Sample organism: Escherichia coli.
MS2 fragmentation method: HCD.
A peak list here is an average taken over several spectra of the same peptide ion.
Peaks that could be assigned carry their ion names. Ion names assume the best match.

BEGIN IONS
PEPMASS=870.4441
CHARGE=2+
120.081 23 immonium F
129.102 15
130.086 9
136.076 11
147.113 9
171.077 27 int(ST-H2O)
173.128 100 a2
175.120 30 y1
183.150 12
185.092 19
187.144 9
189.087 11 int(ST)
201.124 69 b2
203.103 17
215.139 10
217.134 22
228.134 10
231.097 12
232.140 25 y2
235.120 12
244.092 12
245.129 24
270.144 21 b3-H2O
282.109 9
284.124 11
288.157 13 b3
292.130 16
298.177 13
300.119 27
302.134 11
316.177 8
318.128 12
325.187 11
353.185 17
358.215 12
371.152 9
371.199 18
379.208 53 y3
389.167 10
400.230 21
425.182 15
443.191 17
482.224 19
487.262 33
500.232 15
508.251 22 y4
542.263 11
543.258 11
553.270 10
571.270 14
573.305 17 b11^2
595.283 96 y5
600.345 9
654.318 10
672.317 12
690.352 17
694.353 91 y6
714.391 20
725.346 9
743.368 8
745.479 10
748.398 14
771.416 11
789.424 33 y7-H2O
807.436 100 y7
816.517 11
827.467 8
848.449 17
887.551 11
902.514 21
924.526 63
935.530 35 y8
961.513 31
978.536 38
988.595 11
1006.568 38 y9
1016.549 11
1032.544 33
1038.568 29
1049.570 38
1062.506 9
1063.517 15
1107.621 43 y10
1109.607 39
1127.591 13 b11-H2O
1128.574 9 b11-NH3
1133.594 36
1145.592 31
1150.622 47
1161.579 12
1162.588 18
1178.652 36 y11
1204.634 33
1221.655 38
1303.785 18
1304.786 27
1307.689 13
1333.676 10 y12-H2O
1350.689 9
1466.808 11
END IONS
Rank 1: SLSTE(+43.99)ATAKIVSEFGR (99%)
Chemical formula: C74H122N20O28 | Monoisotopic mass: 1738.8737 Da | Matched intensity: 40% | Species: Escherichia coli